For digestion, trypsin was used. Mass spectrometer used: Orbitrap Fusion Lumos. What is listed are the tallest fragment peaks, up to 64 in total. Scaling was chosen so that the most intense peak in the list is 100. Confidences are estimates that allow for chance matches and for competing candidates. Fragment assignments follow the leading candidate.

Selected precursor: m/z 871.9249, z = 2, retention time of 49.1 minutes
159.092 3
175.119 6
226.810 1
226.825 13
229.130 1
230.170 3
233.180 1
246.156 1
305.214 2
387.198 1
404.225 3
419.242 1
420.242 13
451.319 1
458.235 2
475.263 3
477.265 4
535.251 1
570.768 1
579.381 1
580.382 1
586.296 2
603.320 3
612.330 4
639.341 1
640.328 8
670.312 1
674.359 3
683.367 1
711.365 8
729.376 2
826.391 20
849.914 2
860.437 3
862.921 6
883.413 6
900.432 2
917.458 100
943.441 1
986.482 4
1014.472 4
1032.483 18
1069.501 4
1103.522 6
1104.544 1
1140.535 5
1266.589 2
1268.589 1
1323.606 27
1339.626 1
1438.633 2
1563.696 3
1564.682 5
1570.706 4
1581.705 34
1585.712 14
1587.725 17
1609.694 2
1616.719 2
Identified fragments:
175.12  y1
246.16  y2
404.23  y4
475.26  y5
603.32  y6
674.36  y7
860.44  y8
917.46  y9
1032.48  y10
1103.52  y11
1266.59  y12
1323.61  y13
420.24  b1
477.27  b2
640.33  b3
711.37  b4
826.39  b5
883.41  b6
1069.50  b7
1140.54  b8
1268.59  b9
1339.63  b10
229.13  y2-NH3
387.20  y4-NH3
458.24  y5-NH3
586.30  y6-NH3
900.43  y9-NH3
1014.47  y10-H2O
612.33  a3
683.37  a4
862.92  p-H2O^2
159.09  immonium W
305.21  intact tag
Proposed peptide: [+304.2071]-DGYADGWAQAGTAR 0.99
Mods: a TMTpro tag on the N-terminus | Molecular formula: C69[13C]7H112N20[15N]2O25 | Calculated monoisotopic mass: 1741.8345 Da | Intensity explained: 69% | Backbone bonds with an ion: 12 of 13 | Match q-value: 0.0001 | Measured neutral mass: 1741.835 Da | Stretches of unproven order: G11-T12